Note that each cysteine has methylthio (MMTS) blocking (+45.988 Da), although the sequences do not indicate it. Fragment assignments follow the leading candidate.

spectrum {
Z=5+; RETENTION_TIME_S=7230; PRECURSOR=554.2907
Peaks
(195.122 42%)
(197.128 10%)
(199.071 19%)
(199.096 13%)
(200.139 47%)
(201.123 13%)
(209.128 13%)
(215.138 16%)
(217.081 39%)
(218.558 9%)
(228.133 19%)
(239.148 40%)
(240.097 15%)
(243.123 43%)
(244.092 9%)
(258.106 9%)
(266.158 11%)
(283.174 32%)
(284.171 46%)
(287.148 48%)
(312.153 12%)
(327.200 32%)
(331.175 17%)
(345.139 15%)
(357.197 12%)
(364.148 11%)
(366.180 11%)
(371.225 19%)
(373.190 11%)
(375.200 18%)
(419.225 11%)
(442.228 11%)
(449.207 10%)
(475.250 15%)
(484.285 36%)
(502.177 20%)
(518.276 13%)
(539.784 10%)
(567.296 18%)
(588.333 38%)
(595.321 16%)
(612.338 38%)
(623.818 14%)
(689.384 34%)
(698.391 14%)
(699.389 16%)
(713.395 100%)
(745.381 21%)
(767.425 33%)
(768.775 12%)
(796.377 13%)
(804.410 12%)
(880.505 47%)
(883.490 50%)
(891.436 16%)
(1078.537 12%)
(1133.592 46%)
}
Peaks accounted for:
m/z 284.171: y2+ +HK
m/z 484.285: y4+ +SL
m/z 612.338: y5+ +Q
m/z 713.395: y6+ +T
m/z 357.197: y6++
m/z 883.490: y8+ +GL
m/z 1133.592: y10+ +SY
m/z 567.296: y10++
m/z 201.123: b2+ +LS
m/z 1078.537: b19++
m/z 266.158: y2-H2O+
m/z 595.321: y5-NH3+
m/z 312.153: b3-H2O+
m/z 345.139: int. SEQ
Best candidate: LSEQPPHYLHYLGVSYGLTQSLHK
Probability correct: 90%
PTMs: none
Molecular formula: C128H191N33O36
Monoisotopic mass: 2766.4129 Da
Error: +1.5 ppm
Share of listed intensity explained: 32%
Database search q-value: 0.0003
Protein's organism: Saccharomyces cerevisiae
Measured neutral mass: 2766.417 Da

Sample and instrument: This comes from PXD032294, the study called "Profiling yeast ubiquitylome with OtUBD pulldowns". The biological material was derived from Saccharomyces cerevisiae. Protease for the digest: trypsin. Spectra were acquired on Q Exactive.